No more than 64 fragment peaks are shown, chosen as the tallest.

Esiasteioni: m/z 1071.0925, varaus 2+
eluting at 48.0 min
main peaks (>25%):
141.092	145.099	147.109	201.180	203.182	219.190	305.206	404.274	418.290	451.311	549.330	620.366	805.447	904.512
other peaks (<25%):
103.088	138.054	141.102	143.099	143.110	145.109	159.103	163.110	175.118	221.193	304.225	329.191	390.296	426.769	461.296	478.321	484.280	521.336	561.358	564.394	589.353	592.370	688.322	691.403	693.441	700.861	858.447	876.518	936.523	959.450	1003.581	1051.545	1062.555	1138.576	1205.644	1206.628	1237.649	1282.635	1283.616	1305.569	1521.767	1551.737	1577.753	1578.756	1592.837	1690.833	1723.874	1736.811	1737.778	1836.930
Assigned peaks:
| m/z | ion |
|---|---|
| 451.311 | y1 +K(+304.21) |
| 564.394 | y2 +L |
| 693.441 | y3 +E |
| 936.523 | y5 +NE |
| 1051.545 | y6 +D |
| 1138.576 | y7 +S |
| 1237.649 | y8 +V |
| 1521.767 | y11 +ANV |
| 1592.837 | y12 +A |
| 1723.874 | y13 +M |
| 418.290 | b1 +(+304.21)-I |
| 549.330 | b2 +M |
| 620.366 | b3 +A |
| 691.403 | b4 +A |
| 805.447 | b5 +N |
| 904.512 | b6 +V |
| 1003.581 | b7 +V |
| 1205.644 | b9 +SD |
| 1577.753 | b12 +NEE |
| 1690.833 | b13 +L |
| 390.296 | a1 |
| 521.336 | a2 |
| 592.370 | a3 |
| 876.518 | a6 |
| 1062.555 | prec-NH3(2+) |
| 1578.756 | b12 isotope |
Ranking:
- (+304.21)-IMAANVVSDNEELK(+304.21) (high, 99%)
Mods: an iTRAQ 8-plex tag on the N-terminus and an iTRAQ 8-plex tag on K14 | Elemental formula: C78[13C]14H157N23[15N]2O30S | Calculated monoisotopic mass: 2140.1659 Da | Precursor error: +2.1 ppm | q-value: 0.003 | Measured neutral mass: 2140.170 Da | Order not fixed by the main ion series: N10-E11

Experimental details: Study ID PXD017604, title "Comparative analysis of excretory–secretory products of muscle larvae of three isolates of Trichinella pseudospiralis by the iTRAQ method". The sample was taken from Trichinella pseudospiralis. Excretory-secretory products of muscle larvae from three geographic isolates of Trichinella pseudospiralis (Russia, USA, Australia) were compared by iTRAQ-based quantitative proteomics. Each isolate was labelled with two iTRAQ channels, and all six were pooled, so every run holds all isolates. Proteins were subjected to digestion with trypsin. Instrument of acquisition: Q Exactive.